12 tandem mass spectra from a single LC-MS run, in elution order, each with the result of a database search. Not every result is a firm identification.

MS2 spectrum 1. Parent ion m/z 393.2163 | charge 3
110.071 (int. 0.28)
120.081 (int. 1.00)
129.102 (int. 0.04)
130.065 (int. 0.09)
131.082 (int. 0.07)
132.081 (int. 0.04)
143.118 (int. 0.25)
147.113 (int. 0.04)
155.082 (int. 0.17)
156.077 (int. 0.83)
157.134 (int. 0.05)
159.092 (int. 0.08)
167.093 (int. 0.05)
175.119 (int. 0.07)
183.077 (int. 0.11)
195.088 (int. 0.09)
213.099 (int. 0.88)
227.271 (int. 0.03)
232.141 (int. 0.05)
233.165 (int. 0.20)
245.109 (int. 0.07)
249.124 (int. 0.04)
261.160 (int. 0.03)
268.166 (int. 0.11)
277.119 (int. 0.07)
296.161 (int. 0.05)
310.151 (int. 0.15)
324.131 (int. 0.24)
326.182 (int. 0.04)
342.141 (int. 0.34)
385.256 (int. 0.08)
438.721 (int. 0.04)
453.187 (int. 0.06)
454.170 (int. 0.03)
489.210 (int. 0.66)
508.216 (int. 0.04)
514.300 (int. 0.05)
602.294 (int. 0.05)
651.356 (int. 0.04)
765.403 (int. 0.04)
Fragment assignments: y1 (175.119), y3 (385.256), y4 (514.300), y5 (651.356), y5++ (326.182), y6 (765.403), y7-H2O++ (438.721), a2 (143.118), immonium H (110.071)
Candidate sequences: {"GIIENHEPLR": 0.85}
Precursor error: +1.7 ppm; Neutral mass: 1176.627 Da; Termini: one end was not made by the enzyme

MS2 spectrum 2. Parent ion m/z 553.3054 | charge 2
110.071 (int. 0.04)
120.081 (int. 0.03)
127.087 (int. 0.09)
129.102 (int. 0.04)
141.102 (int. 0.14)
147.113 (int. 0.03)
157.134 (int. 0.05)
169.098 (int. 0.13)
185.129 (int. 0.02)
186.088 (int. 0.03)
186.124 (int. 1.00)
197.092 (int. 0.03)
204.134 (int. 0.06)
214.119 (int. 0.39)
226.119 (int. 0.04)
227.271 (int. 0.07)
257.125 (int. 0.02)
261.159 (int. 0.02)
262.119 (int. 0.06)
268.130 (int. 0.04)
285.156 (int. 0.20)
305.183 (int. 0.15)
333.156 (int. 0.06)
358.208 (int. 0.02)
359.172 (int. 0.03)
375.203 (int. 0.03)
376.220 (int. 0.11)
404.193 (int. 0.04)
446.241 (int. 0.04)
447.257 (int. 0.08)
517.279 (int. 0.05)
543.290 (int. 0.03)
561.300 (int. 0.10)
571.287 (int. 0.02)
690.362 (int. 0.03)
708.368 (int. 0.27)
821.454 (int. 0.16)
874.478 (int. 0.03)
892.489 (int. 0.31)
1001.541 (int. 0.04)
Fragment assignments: y1 (147.113), y2 (204.134), y3 (305.183), y4 (376.220), y5 (447.257), y6 (561.300), y7 (708.368), y8 (821.454), y9 (892.489), b2 (214.119), b3 (285.156), y1-H2O (129.102), y4-H2O (358.208), y6-H2O (543.290), y7-H2O (690.362), y9-H2O (874.478), b2-NH3 (197.092), b3-NH3 (268.130), a2 (186.124), int AI-CO (157.134), int AI (185.129), int NA (186.088), int NAA (257.125), int IF (261.159), int FN (262.119), int FNA (333.156), int IFN (375.203), int FNAA (404.193), int AIFN (446.241), immonium F (120.081)
Candidate sequences: {"NVAIFNAATGK": 0.99}
Precursor error: +3.2 ppm; Neutral mass: 1104.596 Da; Termini: one end was not made by the enzyme

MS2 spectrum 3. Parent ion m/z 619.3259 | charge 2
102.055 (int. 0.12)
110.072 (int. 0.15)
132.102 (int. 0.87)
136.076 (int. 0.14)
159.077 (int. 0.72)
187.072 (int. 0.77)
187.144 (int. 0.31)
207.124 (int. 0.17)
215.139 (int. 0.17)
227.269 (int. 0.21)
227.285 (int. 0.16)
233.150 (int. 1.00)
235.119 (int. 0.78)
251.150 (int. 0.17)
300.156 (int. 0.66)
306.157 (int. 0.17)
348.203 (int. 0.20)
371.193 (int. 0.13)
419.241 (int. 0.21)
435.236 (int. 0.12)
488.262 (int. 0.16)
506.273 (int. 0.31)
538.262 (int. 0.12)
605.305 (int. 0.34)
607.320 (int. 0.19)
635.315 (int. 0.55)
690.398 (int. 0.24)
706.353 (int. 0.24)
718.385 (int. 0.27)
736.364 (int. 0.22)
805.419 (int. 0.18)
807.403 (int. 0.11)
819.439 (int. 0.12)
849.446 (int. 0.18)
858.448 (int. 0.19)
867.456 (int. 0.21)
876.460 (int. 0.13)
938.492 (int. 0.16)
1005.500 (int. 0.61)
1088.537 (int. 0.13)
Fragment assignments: y1 (132.102), y2 (233.150), y8 (867.456), y9 (938.492), b2 (187.072), b3 (300.156), b4 (371.193), b6 (605.305), b7 (718.385), b8 (805.419), b9 (876.460), b10 (1005.500), y2-H2O (215.139), y8-H2O (849.446), b9-H2O (858.448), b11-H2O (1088.537), a2 (159.077), a7 (690.398), int PH-CO (207.124), int PH (235.119), int HI (251.150), int APH (306.157), int PHI (348.203), int LAPH (419.241), int PHIS (435.236), int PHISA (506.273), int PHISAE (635.315), immonium E (102.055), immonium H (110.072)
Candidate sequences: {"DALAPHISAETI": 0.50, "DALAPHISAETL": 0.50}
Mass alone cannot separate the I and L versions.
Neutral mass: 1236.637 Da

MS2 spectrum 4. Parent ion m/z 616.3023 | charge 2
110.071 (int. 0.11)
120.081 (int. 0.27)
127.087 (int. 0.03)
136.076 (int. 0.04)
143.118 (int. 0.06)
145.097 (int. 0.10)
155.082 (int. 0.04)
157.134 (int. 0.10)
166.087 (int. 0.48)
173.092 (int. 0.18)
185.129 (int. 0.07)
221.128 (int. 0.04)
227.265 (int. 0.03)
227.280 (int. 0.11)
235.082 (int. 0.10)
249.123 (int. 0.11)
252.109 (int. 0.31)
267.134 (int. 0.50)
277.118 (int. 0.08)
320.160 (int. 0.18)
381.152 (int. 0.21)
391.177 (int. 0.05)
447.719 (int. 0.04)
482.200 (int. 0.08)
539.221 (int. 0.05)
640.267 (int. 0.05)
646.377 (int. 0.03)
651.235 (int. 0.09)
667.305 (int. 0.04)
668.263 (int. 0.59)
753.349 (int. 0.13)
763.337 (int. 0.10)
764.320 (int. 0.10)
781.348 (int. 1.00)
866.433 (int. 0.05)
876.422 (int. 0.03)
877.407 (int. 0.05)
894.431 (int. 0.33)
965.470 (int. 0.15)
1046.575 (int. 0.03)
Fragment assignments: y1 (166.087), y2 (267.134), b2 (252.109), b3 (381.152), b4 (482.200), b5 (539.221), b6 (668.263), b7 (781.348), b7++ (391.177), b8 (894.431), b8++ (447.719), b9 (965.470), y2-H2O (249.123), y3-H2O (320.160), b2-NH3 (235.082), b6-NH3 (651.235), b7-H2O (763.337), b7-NH3 (764.320), b8-H2O (876.422), b8-NH3 (877.407), a6 (640.267), a7 (753.349), a8 (866.433), int AT-CO (145.097), int AT-H2O (155.082), int LA-CO (157.134), int AT (173.092), int LA (185.129), immonium H (110.071), immonium F (120.081)
Candidate sequences: {"NHETGELLATF": 0.99}
Precursor error: +1.6 ppm; Neutral mass: 1230.590 Da; Termini: one end was not made by the enzyme

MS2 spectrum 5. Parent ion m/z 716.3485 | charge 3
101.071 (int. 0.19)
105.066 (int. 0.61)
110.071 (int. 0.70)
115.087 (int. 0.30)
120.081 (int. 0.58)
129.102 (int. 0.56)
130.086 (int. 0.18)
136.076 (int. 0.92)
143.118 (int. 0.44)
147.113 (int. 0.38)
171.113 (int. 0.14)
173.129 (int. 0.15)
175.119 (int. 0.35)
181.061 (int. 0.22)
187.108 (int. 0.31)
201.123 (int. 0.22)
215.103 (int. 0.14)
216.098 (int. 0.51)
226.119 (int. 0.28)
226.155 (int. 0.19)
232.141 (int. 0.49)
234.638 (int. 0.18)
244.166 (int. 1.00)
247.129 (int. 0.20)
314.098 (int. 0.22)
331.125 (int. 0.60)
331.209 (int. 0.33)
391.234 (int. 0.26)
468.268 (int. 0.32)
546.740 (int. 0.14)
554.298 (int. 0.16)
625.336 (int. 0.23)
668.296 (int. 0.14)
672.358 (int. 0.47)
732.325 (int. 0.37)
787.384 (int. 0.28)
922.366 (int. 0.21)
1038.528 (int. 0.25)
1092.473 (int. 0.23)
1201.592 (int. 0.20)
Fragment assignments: y2 (247.129), b12++ (668.296), b13++ (732.325), a1 (115.087), immonium Q (101.071), immonium H (110.071), immonium Y (136.076)
Candidate sequences: {"(carb)-VYAGNEHNHAAQQPQVLDI": 0.35}
Neutral mass: 2146.024 Da

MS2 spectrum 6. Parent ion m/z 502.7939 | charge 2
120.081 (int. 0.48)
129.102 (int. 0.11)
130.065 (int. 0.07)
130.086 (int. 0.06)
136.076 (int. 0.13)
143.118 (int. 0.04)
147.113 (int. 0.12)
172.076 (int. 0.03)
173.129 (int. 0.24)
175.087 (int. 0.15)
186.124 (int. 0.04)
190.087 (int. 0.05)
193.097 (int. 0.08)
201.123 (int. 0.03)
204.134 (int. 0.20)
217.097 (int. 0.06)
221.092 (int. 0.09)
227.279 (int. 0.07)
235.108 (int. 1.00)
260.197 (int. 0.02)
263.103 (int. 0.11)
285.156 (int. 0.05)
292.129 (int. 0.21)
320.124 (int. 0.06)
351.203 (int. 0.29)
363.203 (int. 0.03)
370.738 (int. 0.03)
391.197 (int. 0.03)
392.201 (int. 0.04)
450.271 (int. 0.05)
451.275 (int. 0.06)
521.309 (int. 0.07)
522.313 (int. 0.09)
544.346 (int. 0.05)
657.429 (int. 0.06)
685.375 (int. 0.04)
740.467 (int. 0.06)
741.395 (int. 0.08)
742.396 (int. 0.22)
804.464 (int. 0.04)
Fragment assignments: y1 (147.113), y2 (260.197), y5 (544.346), y6 (657.429), y7 (804.464), b2 (201.123), y1-H2O (129.102), y1-NH3 (130.086), y7-CH4SO (740.467), a2 (173.129)
Candidate sequences: {"SLM(ox)LGNLLK": 0.85}
Precursor error: -0.4 ppm; Neutral mass: 1003.573 Da; Termini: one end was not made by the enzyme

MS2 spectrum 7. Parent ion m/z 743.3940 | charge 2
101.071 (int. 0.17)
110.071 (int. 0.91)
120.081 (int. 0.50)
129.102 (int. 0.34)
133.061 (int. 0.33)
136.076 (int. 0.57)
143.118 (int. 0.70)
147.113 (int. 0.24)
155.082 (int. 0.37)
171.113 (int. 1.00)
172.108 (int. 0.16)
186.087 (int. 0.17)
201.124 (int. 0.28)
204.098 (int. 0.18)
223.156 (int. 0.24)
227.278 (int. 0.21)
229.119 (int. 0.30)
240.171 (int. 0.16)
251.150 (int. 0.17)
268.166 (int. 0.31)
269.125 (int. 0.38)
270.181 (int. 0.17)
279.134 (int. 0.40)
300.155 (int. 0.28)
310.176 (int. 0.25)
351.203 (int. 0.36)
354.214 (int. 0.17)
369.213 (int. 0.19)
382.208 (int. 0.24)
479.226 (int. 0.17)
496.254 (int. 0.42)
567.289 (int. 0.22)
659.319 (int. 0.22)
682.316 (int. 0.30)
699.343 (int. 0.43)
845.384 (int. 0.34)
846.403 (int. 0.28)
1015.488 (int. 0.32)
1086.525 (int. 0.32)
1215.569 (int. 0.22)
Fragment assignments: y1 (133.061), y2 (204.098), y7 (699.343), y8 (846.403), y2-H2O (186.087), y7-NH3 (682.316), immonium F (120.081)
Candidate sequences: {"GTPGITIFPGNINAN": 0.70}
Neutral mass: 1484.773 Da

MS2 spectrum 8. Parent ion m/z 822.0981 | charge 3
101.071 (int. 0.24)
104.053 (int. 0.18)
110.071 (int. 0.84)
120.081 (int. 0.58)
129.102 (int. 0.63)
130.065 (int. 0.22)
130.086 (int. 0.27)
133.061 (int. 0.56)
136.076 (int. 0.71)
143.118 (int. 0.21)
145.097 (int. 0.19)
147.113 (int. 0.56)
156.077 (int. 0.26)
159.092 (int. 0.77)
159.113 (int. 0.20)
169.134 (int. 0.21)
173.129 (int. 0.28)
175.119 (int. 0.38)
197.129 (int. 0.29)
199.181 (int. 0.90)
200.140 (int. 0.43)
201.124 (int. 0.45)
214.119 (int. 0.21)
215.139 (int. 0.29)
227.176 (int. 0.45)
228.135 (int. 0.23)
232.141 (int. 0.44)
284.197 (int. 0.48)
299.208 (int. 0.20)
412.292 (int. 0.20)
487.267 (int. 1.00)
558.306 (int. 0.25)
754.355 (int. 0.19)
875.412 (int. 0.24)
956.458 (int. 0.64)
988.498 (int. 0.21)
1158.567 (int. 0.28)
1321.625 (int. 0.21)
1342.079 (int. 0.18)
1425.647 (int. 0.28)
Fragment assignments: y1 (147.113), y4 (487.267), y5 (558.306), y11 (1158.567), y12 (1321.625), y17++ (956.458), b2 (227.176), b3 (284.197), y1-H2O (129.102), y1-NH3 (130.086), a2 (199.181), int PV-CO (169.134), int PV (197.129), int GVG (214.119), int PVEQHY (754.355), immonium Q (101.071), immonium M (104.053), immonium H (110.071), immonium Y (136.076), immonium W (159.092)
Candidate sequences: {"LLGVGIPVEQHYGPMSEVAPGWK": 0.90}
Precursor error: +4.2 ppm; Neutral mass: 2463.272 Da; Termini: one end was not made by the enzyme

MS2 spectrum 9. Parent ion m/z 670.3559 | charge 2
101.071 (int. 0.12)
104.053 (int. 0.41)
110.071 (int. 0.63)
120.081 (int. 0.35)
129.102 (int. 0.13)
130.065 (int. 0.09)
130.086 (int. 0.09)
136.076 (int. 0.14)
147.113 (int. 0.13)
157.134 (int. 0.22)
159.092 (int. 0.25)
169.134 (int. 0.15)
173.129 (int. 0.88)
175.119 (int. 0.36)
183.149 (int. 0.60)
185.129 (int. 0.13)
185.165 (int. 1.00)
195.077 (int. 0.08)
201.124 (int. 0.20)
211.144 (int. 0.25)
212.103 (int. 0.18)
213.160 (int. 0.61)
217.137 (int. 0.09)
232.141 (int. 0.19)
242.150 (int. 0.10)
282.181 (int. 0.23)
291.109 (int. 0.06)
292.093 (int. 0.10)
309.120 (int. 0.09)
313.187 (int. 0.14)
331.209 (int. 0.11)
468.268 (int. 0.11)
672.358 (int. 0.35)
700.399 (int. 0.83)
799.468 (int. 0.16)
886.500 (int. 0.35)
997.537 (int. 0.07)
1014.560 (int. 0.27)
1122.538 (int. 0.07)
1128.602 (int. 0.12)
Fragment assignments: y1 (175.119), y6 (700.399), y7 (799.468), y8 (886.500), y9 (1014.560), y10 (1128.602), b2 (212.103), y9-NH3 (997.537), b2-NH3 (195.077), b3-NH3 (309.120), immonium Q (101.071)
Candidate sequences: {"NPNQSVPTLVDR": 0.99}
Precursor error: +6.0 ppm; Neutral mass: 1338.697 Da; Termini: one end was not made by the enzyme

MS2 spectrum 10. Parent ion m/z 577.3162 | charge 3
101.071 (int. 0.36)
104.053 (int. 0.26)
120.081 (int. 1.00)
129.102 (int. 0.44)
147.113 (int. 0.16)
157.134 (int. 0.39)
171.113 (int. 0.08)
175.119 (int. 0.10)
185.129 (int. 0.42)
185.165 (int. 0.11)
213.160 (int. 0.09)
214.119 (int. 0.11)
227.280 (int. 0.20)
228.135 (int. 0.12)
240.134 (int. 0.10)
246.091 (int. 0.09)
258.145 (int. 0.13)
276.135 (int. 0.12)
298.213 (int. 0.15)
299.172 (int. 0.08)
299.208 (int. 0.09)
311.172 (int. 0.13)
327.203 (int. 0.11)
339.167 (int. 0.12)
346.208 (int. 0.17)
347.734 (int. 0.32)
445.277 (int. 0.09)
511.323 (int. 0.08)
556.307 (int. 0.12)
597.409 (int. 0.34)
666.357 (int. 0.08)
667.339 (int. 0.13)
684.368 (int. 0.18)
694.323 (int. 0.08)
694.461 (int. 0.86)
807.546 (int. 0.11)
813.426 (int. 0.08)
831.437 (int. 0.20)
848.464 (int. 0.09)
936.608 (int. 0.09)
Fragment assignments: no ion series assigned
Candidate sequences: no reliable match
Neutral mass: 1728.927 Da

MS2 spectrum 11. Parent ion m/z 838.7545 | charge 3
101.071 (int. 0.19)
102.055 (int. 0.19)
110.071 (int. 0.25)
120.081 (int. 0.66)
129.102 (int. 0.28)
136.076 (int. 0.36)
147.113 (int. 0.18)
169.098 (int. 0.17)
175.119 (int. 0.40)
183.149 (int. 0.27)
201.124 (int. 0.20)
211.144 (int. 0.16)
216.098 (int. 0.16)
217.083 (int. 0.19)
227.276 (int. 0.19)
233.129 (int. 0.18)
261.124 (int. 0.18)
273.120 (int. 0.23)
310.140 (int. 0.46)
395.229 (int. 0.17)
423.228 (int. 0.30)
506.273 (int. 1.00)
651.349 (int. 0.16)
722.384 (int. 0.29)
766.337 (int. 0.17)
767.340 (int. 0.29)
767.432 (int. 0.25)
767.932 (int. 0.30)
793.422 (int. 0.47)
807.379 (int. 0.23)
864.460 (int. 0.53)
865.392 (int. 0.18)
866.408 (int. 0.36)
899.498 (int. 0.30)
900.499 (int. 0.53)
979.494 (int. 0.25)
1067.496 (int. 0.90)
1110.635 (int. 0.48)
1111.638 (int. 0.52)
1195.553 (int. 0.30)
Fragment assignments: y1 (175.119), y4 (506.273), y6 (807.379), y8 (1067.496), y10 (1195.553), b2 (216.098), b3 (273.120), immonium F (120.081), immonium Y (136.076)
Candidate sequences: {"TNGVYVVPAFTGLGAPYWDPYAR": 0.90}
Precursor error: +1.5 ppm; Neutral mass: 2513.242 Da; Termini: one end was not made by the enzyme

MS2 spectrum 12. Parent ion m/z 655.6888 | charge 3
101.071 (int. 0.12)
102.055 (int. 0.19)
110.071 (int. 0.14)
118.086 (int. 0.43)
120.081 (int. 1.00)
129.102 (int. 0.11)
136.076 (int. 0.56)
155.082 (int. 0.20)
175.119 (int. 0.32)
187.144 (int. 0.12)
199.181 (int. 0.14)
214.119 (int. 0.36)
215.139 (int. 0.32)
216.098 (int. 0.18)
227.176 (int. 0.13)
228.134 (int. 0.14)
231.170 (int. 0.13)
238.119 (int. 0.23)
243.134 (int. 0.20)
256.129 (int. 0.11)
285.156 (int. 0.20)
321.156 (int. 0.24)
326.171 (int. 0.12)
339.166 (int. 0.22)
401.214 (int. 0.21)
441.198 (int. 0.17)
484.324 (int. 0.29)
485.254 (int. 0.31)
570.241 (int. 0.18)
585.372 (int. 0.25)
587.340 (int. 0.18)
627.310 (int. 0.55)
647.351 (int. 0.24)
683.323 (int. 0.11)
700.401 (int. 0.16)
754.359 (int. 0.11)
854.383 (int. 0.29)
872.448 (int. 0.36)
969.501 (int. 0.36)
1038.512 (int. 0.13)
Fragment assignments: y1 (118.086), y2 (231.170), y6 (587.340), b2 (214.119), b3 (285.156), b8 (854.383), b10 (1038.512), immonium E (102.055)
Candidate sequences: {"VNAPLDDEIALLNPGTTLV": 0.90}
Precursor error: -1.0 ppm; Neutral mass: 1964.045 Da; Termini: one end was not made by the enzyme

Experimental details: Digestion was done with trypsin. Fragmentation mode: HCD.